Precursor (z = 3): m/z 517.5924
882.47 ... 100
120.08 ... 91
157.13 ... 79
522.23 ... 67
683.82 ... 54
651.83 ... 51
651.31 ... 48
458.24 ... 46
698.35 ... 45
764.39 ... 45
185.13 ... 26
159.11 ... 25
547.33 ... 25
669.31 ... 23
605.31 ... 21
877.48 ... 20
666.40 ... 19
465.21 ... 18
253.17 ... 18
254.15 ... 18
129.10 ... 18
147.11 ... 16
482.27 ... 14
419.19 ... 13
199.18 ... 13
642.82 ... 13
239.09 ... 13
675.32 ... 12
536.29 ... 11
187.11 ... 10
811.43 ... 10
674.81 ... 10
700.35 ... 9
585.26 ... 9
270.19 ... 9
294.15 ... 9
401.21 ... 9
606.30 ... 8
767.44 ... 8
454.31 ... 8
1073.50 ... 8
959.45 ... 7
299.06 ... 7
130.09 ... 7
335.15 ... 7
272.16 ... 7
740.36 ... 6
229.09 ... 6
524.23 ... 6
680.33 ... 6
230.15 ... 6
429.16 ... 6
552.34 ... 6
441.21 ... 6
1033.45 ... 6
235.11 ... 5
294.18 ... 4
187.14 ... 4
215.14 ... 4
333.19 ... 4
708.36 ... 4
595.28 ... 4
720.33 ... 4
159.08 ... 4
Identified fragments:
Imm-F 120.08
y1-18 129.10
y1-17 130.09
y1 147.11
a2 157.13
b2 185.13
int(GGN) 229.09
y2-64 230.15
int(LR) 270.19
y2 294.15
y6(2+) 335.15
y4-64 401.21
int(PDTD) 429.16
b4 454.31
y5-64 458.24
y4 465.21
int(LRPD) 482.27
y5 522.23
y6-64 605.31
y12-64(2+) 651.83
b6 666.40
y6 669.31
y12-18(2+) 674.81
y12-17(2+) 675.32
y12(2+) 683.82
y13-64(2+) 708.36
y7-64 720.33
y13(2+) 740.36
b7 767.44
b8 882.47
y10-64 1033.45
Putative peptide: ALLRPDTDFGGNM(+15.99)K
Conf.: 0.99
Chemical formula: C66H107N19O22S
Calculated mass: 1549.7559 Da
Precursor mass error: -0.3 ppm
Backbone bonds with an ion: 10 of 13
Protein: Oxidative stress-induced growth inhibitor 1 (OSGIN1, Q9UJX0)
Position in protein: 91-104
Taxon: Homo sapiens
Neutral mass: 1549.755 Da

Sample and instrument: Organism: Homo sapiens. Fragmentation method: HCD.